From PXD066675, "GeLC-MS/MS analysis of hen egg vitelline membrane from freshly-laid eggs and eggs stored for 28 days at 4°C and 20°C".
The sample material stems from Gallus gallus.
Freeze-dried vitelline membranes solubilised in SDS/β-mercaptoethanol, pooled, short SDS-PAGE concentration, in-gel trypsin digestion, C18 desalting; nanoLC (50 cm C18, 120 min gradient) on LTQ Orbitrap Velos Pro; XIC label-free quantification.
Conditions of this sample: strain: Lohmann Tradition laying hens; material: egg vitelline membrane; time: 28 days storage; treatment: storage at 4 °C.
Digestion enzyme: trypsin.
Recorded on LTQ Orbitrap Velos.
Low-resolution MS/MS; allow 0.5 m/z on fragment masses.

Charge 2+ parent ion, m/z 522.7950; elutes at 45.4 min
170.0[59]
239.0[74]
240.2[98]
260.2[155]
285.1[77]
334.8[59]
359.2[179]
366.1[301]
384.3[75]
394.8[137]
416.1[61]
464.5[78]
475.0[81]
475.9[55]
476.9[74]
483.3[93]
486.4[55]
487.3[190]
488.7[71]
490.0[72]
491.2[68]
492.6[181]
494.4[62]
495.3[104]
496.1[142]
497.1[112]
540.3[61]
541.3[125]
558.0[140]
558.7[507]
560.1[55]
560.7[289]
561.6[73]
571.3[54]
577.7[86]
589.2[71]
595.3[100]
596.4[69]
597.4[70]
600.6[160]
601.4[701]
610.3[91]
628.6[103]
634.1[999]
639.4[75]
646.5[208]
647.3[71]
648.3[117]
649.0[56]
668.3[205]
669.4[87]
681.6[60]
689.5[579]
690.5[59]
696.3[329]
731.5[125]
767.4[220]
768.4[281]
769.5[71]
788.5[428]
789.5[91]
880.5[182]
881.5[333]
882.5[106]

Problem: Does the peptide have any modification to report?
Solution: No, there is none to report.

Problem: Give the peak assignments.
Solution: y(2) +IK (260.2) | y(3) +V (359.2) | y(4) +Q (487.3) | y(5) +F (634.1) | y(6) +P (731.5) | y(6) 2+ (366.1) | y(7) +G (788.5) | y(7) 2+ (394.8) | b(2)-H2O (239.0) | b(2)-NH3 (240.2) | b(5)-H2O (540.3) | b(5)-NH3 (541.3) | b(6)-H2O (668.3) | b(7)-H2O (767.4) | b(7)-NH3 (768.4) | b(8)-H2O (880.5) | b(8)-NH3 (881.5) | b(6)-H2O isotope (669.4) | b(7)-NH3 isotope (769.5) | y(7) isotope (789.5) | b(8)-NH3 isotope (882.5)

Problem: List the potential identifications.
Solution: QQGPFQVIK [almost certain, 99%]

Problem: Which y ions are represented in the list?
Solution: y2, y3, y4, y5, y6 and y7.

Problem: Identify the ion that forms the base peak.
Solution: The ion at m/z 634.1 is y(5), corresponding to the last 5 residues (FQVIK), charge 1+.